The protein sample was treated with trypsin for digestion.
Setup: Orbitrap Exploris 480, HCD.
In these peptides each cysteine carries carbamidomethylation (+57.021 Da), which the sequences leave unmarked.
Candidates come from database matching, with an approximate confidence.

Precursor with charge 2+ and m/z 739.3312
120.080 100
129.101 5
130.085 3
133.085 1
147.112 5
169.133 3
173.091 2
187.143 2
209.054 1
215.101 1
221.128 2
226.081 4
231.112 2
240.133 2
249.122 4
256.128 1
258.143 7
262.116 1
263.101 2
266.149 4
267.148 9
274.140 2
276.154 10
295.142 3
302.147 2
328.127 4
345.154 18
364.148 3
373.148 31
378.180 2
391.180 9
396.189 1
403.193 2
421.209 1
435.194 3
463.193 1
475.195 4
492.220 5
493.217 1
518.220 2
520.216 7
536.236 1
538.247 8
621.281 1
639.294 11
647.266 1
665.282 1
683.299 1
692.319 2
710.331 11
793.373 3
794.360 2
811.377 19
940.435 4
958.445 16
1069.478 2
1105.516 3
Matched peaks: 147.112 = y1 +K; 276.154 = y2 +E; 391.180 = y3 +D; 538.247 = y4 +F; 639.294 = y5 +T; 710.331 = y6 +A; 811.377 = y7 +T; 958.445 = y8 +F; 1105.516 = y9 +F; 226.081 = b2 +[Gln->pyro-Glu]-QN; 373.148 = b3 +F; 520.216 = b4 +F; 129.101 = y1-H2O; 130.085 = y1-NH3; 258.143 = y2-H2O; 621.281 = y5-H2O; 692.319 = y6-H2O; 793.373 = y7-H2O; 940.435 = y8-H2O; 209.054 = b2-NH3; 1069.478 = b9-H2O; 345.154 = a3; 492.220 = a4; 173.091 = internal-TA; 221.128 = internal-FT-CO; 231.112 = internal-FT-H2O; 249.122 = internal-FT; 256.128 = internal-TAT-H2O; 262.116 = internal-NF; 263.101 = internal-FD; 267.148 = internal-FF-CO; 274.140 = internal-TAT; 295.142 = internal-FF; 364.148 = internal-TFD; 378.180 = internal-FFT-H2O; 396.189 = internal-FFT; 120.080 = F immonium
ID: [Gln->pyro-Glu]-QNFFFTATFDEK (0.99)
PTMs: cyclisation to pyroglutamate on the N-terminus | Elemental formula: C71H92N14O21 | Calculated mass: 1476.6561 Da | Intensity explained: 89% | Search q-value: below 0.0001 | Neutral mass: 1476.648 Da | Order not fixed by the main ion series: Q1-N2